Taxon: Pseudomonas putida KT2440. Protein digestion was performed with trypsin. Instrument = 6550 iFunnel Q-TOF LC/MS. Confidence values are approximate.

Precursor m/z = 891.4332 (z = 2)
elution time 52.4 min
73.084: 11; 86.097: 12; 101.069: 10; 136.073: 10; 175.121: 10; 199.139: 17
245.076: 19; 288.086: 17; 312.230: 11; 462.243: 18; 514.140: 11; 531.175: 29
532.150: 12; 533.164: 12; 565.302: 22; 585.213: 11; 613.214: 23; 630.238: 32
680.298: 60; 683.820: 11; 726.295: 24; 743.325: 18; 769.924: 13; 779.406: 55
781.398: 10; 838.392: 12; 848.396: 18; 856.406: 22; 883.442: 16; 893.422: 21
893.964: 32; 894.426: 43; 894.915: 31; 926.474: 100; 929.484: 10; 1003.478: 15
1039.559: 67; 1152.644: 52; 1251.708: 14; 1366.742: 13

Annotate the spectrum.
86.097	L/I immonium
175.121	y1
245.076	b2
514.140	b5-NH3
531.175	b5
613.214	b6-NH3
630.238	b6
726.295	b7-NH3
743.325	b7
779.406	y6
838.392	b8-H2O
856.406	b8
926.474	y7
1003.478	b9
1039.559	y8
1152.644	y9
1251.708	y10
1366.742	y11

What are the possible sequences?
DEGNDVLLFVDNIYR
Confidence in the match: 99%